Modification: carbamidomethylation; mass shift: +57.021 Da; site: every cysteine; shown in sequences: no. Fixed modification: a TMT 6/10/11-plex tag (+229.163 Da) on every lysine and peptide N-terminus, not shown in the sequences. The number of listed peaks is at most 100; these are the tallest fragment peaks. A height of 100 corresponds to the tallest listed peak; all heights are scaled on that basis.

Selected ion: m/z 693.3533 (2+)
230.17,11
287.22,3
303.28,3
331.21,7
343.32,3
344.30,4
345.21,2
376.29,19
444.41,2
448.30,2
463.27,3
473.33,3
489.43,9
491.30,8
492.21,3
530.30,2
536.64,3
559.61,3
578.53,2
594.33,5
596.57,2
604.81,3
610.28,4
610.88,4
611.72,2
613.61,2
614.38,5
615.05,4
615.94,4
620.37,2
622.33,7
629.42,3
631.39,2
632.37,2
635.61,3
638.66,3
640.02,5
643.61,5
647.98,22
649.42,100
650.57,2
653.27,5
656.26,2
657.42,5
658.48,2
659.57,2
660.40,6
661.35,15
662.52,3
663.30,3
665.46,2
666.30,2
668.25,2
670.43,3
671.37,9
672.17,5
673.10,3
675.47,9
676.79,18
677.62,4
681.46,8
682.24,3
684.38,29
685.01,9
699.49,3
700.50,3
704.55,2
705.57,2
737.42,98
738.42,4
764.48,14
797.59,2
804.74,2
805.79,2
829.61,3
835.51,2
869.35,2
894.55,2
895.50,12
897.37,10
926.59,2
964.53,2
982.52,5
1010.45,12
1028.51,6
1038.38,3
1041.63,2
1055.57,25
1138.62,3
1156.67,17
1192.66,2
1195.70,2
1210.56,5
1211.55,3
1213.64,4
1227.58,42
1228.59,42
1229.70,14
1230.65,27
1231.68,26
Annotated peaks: 303.28 (a1); 331.21 (b1); 376.29 (y1); 463.27 (a2); 473.33 (b2-H2O); 489.43 (y2); 491.30 (b2); 492.21 (b2 isotope); 594.33 (a3); 622.33 (b3); 631.39 (y3-H2O); 632.37 (y3-NH3); 649.42 (y3); 650.57 (y3 isotope); 684.38 (prec-H2O++); 737.42 (b4); 738.42 (b4 isotope); 764.48 (y4); 869.35 (a5); 895.50 (y5); 897.37 (b5); 982.52 (a6); 1010.45 (b6); 1055.57 (y6)
Rank 1: TCMDCLK [99%]
Mods: only the fixed ones | Chemical formula: C51[13C]8H102N12[15N]2O17S3 | Calculated mass: 1384.6919 Da | Precursor error: +0.1 ppm | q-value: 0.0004 | From protein: Structural maintenance of chromosomes protein 1B (SMC1B, Q8NDV3) | Observed mass: 1384.692 Da

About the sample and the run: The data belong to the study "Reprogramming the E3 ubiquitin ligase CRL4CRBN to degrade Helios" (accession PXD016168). The sample was prepared from Homo sapiens. Conditions of this sample: run type: fraction series; strain: Jurkat; material: cells; health: T-cell acute lymphoblastic leukemia cell line; time: 4 hours; tmt channels: vehicle (DMSO) x3, ALV1 1 µM, ALV2 1 µM; fraction: 22. The digestion used trypsin. How were the spectra acquired? On Orbitrap Fusion Lumos, using CID. Low-resolution MS/MS; allow 0.5 m/z on fragment masses.